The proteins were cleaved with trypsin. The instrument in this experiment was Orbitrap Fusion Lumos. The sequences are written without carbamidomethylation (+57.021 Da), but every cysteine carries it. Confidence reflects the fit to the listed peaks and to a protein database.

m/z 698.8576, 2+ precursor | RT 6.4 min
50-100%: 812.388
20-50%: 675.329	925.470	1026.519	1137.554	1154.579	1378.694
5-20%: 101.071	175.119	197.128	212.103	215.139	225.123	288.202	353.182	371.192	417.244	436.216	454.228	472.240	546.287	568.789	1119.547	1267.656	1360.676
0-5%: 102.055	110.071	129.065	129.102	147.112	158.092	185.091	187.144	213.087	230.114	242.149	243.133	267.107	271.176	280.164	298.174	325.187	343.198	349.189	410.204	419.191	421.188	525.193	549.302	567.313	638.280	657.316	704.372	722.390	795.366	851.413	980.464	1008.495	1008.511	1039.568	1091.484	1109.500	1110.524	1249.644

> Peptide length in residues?
11 residues in total.

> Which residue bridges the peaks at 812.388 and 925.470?
A residue mass of 113.084, that of leucine or isoleucine (L/I), matches the observed gap of 113.082.

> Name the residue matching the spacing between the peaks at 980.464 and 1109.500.
The interval measures 129.036 and matches glutamate (E), residue mass 129.043.

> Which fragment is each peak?
812.388	y6
1026.519	y8
925.470	y7
1137.554	y9-17
675.329	y5
1154.579	y9
215.139	a2
288.202	y2
454.228	b4-18
546.287	y4
353.182	b3-18
101.071	immonium Q
175.119	y1
568.789	y9-18(2+)
371.192	b3
212.103	int(QT-18)
225.123	b2-18
472.240	b4
1267.656	y10
417.244	y3
243.133	b2
230.114	int(QT)
242.149	int(LQ)
110.071	immonium H
525.193	int(HEEE)
795.366	y6-17
567.313	b5-18
657.316	y5-18
343.198	a3
1109.500	b9
267.107	int(HE)
1008.511	y8-18
980.464	b8
1249.644	y10-18
271.176	y2-17
704.372	b6-18
158.092	y1-17
102.055	a1

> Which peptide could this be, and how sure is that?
{"ELQTIHEEELR": "99%"}

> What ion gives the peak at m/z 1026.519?
The peak at m/z 1026.519 is the ion y8, which here means the last 8 residues (TIHEEELR), charge 1+.

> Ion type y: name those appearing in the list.
y1, y2, y3, y4, y5, y6, y7, y8, y9 and y10.

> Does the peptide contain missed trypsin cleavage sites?
None were missed.